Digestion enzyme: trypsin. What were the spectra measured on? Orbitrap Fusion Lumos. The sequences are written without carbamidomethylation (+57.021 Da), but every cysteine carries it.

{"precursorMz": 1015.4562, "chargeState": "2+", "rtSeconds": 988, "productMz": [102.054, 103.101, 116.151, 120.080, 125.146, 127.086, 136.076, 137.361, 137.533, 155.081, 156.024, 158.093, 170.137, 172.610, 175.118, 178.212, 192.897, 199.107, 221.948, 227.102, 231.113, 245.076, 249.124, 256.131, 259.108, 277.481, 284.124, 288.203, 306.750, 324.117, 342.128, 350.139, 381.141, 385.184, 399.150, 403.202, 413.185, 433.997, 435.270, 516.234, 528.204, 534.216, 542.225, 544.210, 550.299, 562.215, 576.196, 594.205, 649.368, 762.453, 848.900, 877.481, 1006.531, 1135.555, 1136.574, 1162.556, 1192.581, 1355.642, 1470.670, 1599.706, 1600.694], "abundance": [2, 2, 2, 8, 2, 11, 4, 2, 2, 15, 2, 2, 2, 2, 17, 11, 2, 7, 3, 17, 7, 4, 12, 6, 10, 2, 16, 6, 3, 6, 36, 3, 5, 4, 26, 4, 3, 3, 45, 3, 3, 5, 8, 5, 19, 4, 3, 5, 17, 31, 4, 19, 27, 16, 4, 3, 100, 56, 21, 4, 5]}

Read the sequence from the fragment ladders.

A neutral mass of 2028.898 Da follows from the precursor at m/z 1015.4562 with charge 2+.

Stepping through the y ions from the C-terminus, beginning from water plus a proton (19.018):
y1 175.118: +156.100 = R
y2 288.203: +113.085 = L/I
y3 435.270: +147.067 = F
y4 550.299: +115.029 = D
y5 649.368: +99.069 = V
y6 762.453: +113.085 = L/I
y7 877.481: +115.028 = D
y8 1006.531: +129.050 = E
y9 1135.555: +129.024 = E
y10 1192.581: +57.026 = G
y11 1355.642: +163.061 = Y
y12 1470.670: +115.028 = D
y13 1599.706: +129.036 = E
Delta mass, final y ion to intact peptide (MH+): 430.20 = an unread stretch

Together the steps give {430.20}EDYGEEDLVDFLR, with each open stretch written as its mass. L = Leu or Ile.

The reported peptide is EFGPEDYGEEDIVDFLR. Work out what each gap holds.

EFGP accounts for the 430.20 gap (calc. 430.185).
Peptide mass: 2028.895 Da (calculated).

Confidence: 99%
Interpreted peaks:
a(1)	102.054
imm F	120.080
internal GP-28	127.086
imm Y	136.076
internal GP	155.081
y(1)-17	158.093
y(1)	175.118
internal PE-28	199.107
internal PE	227.102
internal ED	245.076
a(2)	249.124
b(2)-18	259.108
internal GPE	284.124
y(2)	288.203
internal PED-18	324.117
internal PED	342.128
internal GPED	399.150
b(4)-18	413.185
y(3)	435.270
b(5)-18	542.225
y(4)	550.299
internal PEDYG	562.215
y(5)	649.368
y(6)	762.453
y(14)^2+	848.900
y(7)	877.481
y(8)	1006.531
y(9)	1135.555
y(10)	1192.581
y(11)	1355.642
y(12)	1470.670
y(13)	1599.706